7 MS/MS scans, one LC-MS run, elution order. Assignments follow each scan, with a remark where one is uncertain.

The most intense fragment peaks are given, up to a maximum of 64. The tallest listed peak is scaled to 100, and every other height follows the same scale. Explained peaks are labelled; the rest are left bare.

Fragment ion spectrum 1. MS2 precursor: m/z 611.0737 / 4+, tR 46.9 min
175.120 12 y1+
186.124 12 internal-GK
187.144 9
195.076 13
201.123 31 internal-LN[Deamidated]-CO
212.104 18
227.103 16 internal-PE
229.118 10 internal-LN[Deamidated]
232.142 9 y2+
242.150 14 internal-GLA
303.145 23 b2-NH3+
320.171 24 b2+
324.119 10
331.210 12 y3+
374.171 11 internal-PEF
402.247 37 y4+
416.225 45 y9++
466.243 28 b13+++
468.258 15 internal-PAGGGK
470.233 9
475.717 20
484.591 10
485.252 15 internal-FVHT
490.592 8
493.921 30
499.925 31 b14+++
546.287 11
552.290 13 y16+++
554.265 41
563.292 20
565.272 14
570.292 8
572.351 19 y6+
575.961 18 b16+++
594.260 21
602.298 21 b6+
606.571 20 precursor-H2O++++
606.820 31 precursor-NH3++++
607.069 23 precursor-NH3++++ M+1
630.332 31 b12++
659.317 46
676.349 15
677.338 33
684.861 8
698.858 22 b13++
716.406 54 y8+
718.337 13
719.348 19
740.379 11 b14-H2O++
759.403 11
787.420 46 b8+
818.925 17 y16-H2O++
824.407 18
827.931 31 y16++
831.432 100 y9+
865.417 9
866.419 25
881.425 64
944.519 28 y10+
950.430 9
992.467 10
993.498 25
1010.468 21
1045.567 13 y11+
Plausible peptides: {"YRPAGGGKPEFVHTLN[Deamidated]GSGLAVGR": "99%"}

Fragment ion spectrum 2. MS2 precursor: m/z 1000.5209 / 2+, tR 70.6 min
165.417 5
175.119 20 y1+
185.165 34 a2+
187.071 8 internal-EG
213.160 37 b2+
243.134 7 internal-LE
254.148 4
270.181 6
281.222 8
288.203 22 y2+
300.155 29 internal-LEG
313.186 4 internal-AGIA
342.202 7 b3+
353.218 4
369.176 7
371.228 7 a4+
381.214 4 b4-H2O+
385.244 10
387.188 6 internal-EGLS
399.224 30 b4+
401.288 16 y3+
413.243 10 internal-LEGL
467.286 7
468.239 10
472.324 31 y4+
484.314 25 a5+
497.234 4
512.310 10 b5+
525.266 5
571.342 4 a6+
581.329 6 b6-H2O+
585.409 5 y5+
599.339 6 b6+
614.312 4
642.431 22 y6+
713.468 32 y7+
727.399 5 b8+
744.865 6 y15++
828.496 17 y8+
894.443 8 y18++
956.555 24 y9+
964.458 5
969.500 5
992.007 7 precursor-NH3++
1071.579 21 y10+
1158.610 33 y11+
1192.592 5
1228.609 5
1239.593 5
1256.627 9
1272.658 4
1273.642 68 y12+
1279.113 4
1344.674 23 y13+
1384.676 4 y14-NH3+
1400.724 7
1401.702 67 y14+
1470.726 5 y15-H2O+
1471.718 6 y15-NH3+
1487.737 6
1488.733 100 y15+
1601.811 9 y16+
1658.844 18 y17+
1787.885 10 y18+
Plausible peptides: {"VLEGLSGAN[Deamidated]SDQDAGIAIIR": "99%"}

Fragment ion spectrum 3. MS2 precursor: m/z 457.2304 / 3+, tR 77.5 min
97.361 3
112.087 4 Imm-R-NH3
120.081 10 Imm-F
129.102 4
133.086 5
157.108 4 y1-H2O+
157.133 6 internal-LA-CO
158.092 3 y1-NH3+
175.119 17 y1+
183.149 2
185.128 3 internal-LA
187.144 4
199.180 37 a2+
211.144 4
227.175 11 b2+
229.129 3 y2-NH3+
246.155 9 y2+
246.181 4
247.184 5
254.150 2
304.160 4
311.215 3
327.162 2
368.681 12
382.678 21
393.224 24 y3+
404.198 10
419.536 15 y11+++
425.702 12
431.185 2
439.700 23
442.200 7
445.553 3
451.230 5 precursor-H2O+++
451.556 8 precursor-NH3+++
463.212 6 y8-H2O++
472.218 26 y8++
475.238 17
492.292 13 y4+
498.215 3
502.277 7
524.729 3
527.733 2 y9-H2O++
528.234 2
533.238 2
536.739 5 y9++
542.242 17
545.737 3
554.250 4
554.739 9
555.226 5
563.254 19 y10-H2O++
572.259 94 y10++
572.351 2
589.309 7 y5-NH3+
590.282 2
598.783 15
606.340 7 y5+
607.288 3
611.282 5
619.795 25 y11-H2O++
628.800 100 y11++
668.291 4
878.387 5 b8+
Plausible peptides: {"ILAEGLENVFAR plus a calcium ion in place of two protons (+37.947 Da), site not determined": "90%"}

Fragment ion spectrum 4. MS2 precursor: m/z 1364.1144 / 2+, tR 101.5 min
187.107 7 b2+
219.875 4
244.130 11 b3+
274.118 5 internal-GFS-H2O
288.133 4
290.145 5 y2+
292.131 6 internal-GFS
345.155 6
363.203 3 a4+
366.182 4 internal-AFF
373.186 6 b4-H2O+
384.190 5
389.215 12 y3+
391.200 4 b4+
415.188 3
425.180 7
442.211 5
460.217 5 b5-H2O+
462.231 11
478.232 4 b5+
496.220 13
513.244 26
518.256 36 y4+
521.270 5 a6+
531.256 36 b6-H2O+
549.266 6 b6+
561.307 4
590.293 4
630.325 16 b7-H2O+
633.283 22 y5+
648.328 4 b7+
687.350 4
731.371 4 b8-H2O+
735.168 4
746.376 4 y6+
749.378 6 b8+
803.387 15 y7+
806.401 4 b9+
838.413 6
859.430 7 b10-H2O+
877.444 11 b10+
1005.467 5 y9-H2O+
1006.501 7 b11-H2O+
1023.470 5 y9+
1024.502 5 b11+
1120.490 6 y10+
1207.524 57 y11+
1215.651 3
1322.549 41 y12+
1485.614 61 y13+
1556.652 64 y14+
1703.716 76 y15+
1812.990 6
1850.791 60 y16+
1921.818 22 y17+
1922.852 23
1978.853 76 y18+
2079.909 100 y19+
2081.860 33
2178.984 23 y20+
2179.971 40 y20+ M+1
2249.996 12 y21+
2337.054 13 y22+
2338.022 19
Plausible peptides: {"SVGFSAVTGAFFAYDSN[Ammonia-loss]GYGIDEVDR": "75%"}

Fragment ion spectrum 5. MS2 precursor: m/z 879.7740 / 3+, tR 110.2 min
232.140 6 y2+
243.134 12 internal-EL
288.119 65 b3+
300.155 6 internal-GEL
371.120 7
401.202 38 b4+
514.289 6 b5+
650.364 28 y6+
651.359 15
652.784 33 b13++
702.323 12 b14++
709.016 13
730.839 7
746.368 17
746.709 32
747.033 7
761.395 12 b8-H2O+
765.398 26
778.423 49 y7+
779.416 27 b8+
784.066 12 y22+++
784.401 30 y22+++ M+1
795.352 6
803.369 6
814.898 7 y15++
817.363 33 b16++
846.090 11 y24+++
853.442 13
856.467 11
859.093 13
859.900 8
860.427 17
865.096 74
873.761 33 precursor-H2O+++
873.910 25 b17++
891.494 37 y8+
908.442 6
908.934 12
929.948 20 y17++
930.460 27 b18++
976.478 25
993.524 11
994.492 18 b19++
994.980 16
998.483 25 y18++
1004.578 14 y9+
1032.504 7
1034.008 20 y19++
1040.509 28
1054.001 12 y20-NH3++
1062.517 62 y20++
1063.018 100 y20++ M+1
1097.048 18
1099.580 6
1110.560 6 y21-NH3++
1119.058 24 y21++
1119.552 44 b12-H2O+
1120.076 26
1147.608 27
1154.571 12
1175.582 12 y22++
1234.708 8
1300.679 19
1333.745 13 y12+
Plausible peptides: {"TGELLGAHMVGAEVTELIQGYVVGR with a potassium ion in place of a proton (+37.956 Da) (unlocalised)": "90%"}

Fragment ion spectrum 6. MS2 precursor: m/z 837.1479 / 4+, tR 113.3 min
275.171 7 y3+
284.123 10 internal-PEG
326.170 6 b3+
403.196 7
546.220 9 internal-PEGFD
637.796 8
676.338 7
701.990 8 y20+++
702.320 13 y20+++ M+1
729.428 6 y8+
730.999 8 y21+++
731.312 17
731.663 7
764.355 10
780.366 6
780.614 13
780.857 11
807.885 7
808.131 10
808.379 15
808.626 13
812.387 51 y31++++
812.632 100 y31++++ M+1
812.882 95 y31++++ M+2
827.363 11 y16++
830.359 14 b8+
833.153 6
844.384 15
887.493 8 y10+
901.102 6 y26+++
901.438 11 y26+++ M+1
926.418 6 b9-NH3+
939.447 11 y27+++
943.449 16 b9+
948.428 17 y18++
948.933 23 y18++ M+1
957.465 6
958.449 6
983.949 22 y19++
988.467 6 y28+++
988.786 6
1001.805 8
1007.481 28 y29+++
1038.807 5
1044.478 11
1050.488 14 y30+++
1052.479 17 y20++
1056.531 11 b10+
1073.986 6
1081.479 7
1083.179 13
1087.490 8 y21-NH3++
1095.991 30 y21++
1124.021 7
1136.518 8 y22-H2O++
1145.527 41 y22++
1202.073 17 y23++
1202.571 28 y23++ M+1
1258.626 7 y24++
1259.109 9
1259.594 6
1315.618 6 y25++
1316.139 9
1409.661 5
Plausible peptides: {"VPEGFDANLIVSHALETYDMAFGTGLGQVAGK with a calcium ion in place of two protons (+37.947 Da) (unlocalised)": "90%"}

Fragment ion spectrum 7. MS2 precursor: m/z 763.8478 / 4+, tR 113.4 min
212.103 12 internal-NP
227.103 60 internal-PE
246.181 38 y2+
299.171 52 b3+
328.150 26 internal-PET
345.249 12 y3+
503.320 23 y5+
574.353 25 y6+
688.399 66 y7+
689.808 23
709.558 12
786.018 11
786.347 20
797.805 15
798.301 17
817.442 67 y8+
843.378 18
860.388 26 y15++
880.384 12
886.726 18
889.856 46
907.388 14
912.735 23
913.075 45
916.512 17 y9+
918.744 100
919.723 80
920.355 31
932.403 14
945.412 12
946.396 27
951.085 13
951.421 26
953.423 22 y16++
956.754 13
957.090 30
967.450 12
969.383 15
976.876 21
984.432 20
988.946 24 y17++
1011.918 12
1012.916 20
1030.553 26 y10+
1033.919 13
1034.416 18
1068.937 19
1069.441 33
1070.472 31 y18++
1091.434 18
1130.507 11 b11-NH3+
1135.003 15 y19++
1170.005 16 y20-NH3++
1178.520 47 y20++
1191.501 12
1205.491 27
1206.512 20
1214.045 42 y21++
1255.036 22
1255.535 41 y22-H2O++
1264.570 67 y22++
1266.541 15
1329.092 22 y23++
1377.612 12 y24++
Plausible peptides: {"LANPETASEYAWFMELMNVENASAVVK with a calcium ion in place of two protons (+37.947 Da); the site is not settled": "90%"}

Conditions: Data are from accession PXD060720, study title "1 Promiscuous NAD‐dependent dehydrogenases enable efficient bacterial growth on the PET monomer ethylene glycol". The sample material stems from Paracoccus denitrificans SD1. Experimental condition: material: cells. The proteins were cleaved with trypsin. MS2 spectra: HCD, acquired on Orbitrap Exploris 480.